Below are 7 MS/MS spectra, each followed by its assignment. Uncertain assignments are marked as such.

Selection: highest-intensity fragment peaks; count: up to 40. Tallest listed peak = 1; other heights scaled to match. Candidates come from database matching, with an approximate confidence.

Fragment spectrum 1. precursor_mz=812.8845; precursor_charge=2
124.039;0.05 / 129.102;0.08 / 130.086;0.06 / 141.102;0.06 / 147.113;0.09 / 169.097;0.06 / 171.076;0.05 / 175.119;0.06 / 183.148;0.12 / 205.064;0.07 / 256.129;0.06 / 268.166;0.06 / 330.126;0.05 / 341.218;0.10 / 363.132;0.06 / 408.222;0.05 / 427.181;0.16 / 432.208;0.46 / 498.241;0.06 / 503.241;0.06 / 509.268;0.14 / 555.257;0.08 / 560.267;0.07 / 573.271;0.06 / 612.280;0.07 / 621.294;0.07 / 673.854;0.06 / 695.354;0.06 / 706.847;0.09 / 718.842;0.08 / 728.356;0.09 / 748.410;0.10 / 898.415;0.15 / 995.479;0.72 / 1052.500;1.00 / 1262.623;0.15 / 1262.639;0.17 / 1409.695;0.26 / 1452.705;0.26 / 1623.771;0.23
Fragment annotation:
* 147.113 = y1+
* 432.208 = y4+
* 503.241 = y5+
* 560.267 = y6+
* 728.356 = y8+
* 995.479 = y11+
* 498.241 = y11++
* 1052.500 = y12+
* 1262.639 = y14+
* 205.064 = b2+
* 363.132 = b4+
* 573.271 = b6+
* 129.102 = y1-H2O+
* 130.086 = y1-NH3+
* 509.268 = b6-CH4SO+
* 555.257 = b6-H2O+
* 612.280 = b7-H2O+
* 141.102 = PA-CO internal
* 169.097 = PA internal
* 171.076 = P[Oxidation]G internal
* 256.129 = TGP internal
* 268.166 = GPI internal
Candidate peptides:
* GM[Oxidation]TGPIGPP[Oxidation]GPAGAP[Oxidation]GDK [favoured]

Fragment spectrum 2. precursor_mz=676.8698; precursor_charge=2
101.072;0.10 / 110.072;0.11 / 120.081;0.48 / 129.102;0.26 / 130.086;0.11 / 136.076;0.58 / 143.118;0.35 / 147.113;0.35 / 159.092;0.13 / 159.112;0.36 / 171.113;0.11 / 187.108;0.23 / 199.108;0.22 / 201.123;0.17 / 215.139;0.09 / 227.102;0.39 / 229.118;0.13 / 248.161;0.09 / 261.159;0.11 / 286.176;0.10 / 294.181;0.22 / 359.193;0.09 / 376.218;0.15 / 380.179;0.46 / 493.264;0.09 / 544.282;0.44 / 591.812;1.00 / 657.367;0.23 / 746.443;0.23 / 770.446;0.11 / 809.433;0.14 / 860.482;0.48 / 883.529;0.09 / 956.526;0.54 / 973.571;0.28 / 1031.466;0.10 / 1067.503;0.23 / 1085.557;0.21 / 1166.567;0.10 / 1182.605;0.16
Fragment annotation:
* 147.113 = y1+
* 294.181 = y2+
* 956.526 = y7+
* 1085.557 = y8+
* 1182.605 = y9+
* 591.812 = y9++
* 171.113 = b2+
* 544.282 = b5+
* 129.102 = y1-H2O+
* 130.086 = y1-NH3+
* 376.218 = y3-NH3+
* 143.118 = a2+
* 199.108 = PE-CO internal
* 201.123 = TV internal
* 215.139 = LT internal
* 227.102 = PE internal
* 120.081 = immonium F
* 159.092 = immonium W
Candidate peptides:
* GIPEFW[Oxidation]LTVFK [outside chance]

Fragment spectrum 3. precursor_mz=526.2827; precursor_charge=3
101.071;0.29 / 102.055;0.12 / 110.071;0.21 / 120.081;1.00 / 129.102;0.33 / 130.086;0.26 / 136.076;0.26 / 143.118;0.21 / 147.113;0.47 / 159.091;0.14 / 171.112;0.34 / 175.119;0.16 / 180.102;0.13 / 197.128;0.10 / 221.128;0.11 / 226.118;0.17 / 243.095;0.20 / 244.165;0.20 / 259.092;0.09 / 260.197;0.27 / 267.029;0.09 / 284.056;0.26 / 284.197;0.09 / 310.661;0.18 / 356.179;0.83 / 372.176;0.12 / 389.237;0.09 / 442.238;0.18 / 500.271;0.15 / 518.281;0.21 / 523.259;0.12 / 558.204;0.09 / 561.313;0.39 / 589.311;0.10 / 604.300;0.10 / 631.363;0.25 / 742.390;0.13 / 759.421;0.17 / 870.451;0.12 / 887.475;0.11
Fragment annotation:
* 147.113 = y1+
* 260.197 = y2+
* 389.237 = y3+
* 518.281 = y4+
* 631.363 = y5+
* 759.421 = y6+
* 887.475 = y7+
* 442.238 = b4+
* 589.311 = b5+
* 129.102 = y1-H2O+
* 130.086 = y1-NH3+
* 500.271 = y4-H2O+
* 742.390 = y6-NH3+
* 870.451 = y7-NH3+
* 226.118 = b2-NH3+
* 561.313 = a5+
* 259.092 = EE internal
* 372.176 = IEE internal
* 101.071 = immonium Q
* 102.055 = immonium E
* 120.081 = immonium F
Candidate peptides:
* GK[Carbamidomethyl]QAFTQQIEELK [favoured]

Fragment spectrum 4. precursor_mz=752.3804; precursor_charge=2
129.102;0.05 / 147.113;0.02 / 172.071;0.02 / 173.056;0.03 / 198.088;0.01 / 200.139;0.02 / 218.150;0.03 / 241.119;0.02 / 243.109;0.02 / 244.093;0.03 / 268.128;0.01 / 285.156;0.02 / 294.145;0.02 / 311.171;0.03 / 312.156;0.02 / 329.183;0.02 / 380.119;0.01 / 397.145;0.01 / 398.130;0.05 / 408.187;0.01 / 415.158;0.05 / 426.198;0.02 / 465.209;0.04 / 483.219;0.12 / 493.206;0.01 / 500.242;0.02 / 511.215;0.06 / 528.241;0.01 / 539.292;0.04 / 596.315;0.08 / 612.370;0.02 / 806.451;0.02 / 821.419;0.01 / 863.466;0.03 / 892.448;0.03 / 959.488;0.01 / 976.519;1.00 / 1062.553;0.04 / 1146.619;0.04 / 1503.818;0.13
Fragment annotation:
* 539.292 = y5+
* 596.315 = y6+
* 806.451 = y8+
* 863.466 = y9+
* 976.519 = y10+
* 1146.619 = y12+
* 173.056 = b2+
* 244.093 = b3+
* 415.158 = b5+
* 528.241 = b6+
* 959.488 = y10-NH3+
* 397.145 = b5-H2O+
* 398.130 = b5-NH3+
* 511.215 = b6-NH3+
* 500.242 = a6+
* 172.071 = NG internal
* 243.109 = GAN internal
* 268.128 = P[Oxidation]GP internal
* 285.156 = NGL internal
Candidate peptides:
* DGANGLP[Oxidation]GPIGPP[Oxidation]GPR [favoured]

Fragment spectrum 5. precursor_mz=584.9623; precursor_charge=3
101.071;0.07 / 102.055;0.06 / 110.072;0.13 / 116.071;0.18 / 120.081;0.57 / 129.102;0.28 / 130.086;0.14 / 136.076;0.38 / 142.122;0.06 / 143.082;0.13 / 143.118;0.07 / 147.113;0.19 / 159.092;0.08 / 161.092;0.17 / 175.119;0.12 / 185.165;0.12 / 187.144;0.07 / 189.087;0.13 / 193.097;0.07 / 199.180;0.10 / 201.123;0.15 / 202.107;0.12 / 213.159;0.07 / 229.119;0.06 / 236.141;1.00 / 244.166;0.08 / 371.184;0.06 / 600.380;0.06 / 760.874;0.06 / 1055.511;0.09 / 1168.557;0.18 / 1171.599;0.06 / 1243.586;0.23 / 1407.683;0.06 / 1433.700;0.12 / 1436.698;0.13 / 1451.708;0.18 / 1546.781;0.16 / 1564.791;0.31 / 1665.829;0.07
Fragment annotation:
* 147.113 = y1+
* 1451.708 = y12+
* 1564.791 = y13+
* 1665.829 = y14+
* 189.087 = b2+
* 1243.586 = b11+
* 129.102 = y1-H2O+
* 130.086 = y1-NH3+
* 1433.700 = y12-H2O+
* 1546.781 = y13-H2O+
* 161.092 = a2+
* 201.123 = SL internal
* 120.081 = immonium F
* 136.076 = immonium Y
Candidate peptides:
* STLINSLFLTDLYSK, carrying a calcium ion in place of two protons (+37.947 Da) at an undetermined site [outside chance]
* LDSLRAASPTGTGEYSK [outside chance]
More than one peptide fits the precursor and some of the fragments.

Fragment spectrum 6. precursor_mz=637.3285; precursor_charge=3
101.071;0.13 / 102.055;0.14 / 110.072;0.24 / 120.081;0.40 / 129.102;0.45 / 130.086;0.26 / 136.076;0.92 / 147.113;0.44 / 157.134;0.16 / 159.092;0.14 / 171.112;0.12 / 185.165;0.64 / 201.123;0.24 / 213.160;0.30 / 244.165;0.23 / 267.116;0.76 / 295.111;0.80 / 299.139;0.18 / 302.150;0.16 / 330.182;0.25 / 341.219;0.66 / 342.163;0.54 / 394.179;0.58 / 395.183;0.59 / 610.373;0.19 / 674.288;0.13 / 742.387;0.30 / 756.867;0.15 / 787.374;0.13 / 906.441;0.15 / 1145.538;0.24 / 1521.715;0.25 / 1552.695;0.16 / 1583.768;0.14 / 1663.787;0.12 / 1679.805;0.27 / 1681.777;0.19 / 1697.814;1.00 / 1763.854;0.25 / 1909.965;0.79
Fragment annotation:
* 147.113 = y1+
* 756.867 = y13++
* 1583.768 = y14+
* 1697.814 = y15+
* 213.160 = b2+
* 1521.715 = b14+
* 1763.854 = b16+
* 129.102 = y1-H2O+
* 130.086 = y1-NH3+
* 1679.805 = y15-H2O+
* 185.165 = a2+
* 1909.965 = precursor+
* 101.071 = immonium Q
* 120.081 = immonium F
Candidate peptides:
* VLNASVIPEGQFIDNKK with a calcium ion in place of two protons (+37.947 Da) (unlocalised) [uncertain]

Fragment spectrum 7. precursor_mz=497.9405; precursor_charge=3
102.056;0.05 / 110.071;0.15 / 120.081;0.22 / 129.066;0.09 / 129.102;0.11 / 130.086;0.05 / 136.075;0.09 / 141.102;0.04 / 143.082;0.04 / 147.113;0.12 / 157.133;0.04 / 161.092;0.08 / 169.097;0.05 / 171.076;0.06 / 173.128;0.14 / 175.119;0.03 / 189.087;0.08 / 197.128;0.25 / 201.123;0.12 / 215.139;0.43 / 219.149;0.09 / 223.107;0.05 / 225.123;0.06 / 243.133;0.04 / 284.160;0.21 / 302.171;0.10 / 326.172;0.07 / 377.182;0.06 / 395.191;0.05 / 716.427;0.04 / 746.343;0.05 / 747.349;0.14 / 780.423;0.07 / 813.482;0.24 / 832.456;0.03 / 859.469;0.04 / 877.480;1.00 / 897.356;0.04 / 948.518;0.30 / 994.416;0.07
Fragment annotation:
* 147.113 = y1+
* 780.423 = y6+
* 877.480 = y7+
* 948.518 = y8+
* 243.133 = b2+
* 129.102 = y1-H2O+
* 130.086 = y1-NH3+
* 716.427 = y6-CH4SO+
* 813.482 = y7-CH4SO+
* 859.469 = y7-H2O+
* 225.123 = b2-H2O+
* 326.172 = b3-H2O+
* 102.056 = a1+
* 215.139 = a2+
* 141.102 = AP-CO internal
* 161.092 = TS-CO internal
* 169.097 = AP internal
* 171.076 = TS-H2O internal
* 173.128 = SL-CO internal
* 189.087 = TS internal
* 201.123 = SL internal
* 284.160 = ITS-H2O internal
* 302.171 = ITS internal
Candidate peptides:
* EITSLAPSTM[Oxidation]K[Carbamidomethyl]IK [outside chance]

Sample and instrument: Derived from Danio rerio. Enzyme used for proteolysis: trypsin. The instrument used was Q Exactive. Processing: isotope clusters collapsed and converted to charge 1; other peaks left as measured.